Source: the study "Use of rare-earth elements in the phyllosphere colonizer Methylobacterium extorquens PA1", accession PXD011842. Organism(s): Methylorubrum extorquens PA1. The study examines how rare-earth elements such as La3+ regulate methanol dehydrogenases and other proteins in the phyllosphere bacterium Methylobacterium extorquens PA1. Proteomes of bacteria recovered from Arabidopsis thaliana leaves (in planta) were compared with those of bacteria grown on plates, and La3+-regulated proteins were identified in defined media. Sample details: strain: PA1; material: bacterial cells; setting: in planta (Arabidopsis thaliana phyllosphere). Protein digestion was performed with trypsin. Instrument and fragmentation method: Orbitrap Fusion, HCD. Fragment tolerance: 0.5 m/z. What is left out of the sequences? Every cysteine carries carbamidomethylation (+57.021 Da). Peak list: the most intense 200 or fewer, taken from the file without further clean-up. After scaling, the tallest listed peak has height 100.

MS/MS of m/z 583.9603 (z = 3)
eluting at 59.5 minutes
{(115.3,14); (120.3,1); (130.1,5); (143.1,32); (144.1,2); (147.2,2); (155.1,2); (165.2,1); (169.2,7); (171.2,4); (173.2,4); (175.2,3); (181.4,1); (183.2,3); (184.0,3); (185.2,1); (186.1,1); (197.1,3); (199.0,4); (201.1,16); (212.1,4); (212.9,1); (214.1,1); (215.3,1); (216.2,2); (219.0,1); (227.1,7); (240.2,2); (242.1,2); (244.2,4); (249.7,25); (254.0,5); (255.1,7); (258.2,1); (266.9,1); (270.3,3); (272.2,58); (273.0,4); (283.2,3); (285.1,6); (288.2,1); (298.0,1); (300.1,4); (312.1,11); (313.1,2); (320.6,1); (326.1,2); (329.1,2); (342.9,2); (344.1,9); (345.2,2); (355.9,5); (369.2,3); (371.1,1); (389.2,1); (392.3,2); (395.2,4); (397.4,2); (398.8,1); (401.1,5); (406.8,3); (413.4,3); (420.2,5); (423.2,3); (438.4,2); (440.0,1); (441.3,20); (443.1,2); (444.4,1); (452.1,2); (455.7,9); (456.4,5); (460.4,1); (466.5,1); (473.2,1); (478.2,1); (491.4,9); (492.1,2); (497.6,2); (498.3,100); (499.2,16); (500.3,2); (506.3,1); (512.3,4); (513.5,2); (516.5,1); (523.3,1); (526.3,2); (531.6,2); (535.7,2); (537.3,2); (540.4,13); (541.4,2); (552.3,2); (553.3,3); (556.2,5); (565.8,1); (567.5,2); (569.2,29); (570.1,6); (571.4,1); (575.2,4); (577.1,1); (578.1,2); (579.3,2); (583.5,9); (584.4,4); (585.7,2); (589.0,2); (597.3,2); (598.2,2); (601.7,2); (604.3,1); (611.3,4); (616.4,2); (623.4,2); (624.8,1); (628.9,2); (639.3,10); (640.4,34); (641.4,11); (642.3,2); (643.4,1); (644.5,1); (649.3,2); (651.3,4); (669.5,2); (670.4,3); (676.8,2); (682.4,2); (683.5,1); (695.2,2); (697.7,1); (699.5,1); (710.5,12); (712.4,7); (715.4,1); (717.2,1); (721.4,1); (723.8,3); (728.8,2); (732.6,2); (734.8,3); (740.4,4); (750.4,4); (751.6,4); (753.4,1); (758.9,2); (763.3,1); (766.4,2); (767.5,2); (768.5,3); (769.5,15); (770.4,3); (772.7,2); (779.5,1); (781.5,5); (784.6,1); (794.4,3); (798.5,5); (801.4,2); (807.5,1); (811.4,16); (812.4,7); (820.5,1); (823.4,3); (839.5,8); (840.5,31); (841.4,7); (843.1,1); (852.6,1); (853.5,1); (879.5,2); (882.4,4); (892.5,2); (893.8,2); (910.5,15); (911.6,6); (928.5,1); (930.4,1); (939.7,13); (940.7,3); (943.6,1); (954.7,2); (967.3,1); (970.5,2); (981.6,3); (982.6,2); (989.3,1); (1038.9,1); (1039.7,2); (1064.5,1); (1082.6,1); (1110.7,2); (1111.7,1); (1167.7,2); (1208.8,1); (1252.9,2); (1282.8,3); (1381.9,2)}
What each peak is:
* 115.3 = a2
* 143.1 = b2
* 175.2 = y1
* 201.1 = y3++
* 244.2 = a3
* 249.7 = y4++
* 272.2 = b3 or y2
* 369.2 = b4
* 455.7 = b9++
* 491.4 = b10++
* 498.3 = y4
* 499.2 = y4 isotope
* 552.3 = y5-NH3
* 569.2 = y5
* 570.1 = y5 isotope
* 623.4 = y6-NH3
* 640.4 = y6
* 641.4 = y6 isotope
* 712.4 = b7
* 769.5 = y7
* 770.4 = y7 isotope
* 811.4 = b8
* 812.4 = b8 isotope
* 840.5 = y8
* 841.4 = y8 isotope
* 892.5 = b9-H2O
* 910.5 = b9
* 911.6 = b9 isotope
* 939.7 = y9
* 940.7 = y9 isotope
* 981.6 = b10
* 982.6 = b10 isotope
* 1110.7 = b11
* 1111.7 = b11 isotope
* 1282.8 = y12
Sequence: AAEPVDEVVAEAAPEPR 0.99
Mods: none | Formula: C75H120N20O28 | Theoretical neutral mass: 1748.8581 Da | Error: +0.6 ppm | Intensity explained: 53% | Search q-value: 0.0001 | Order not fixed by the main ion series: E3-P4, D6-E7, E15-P16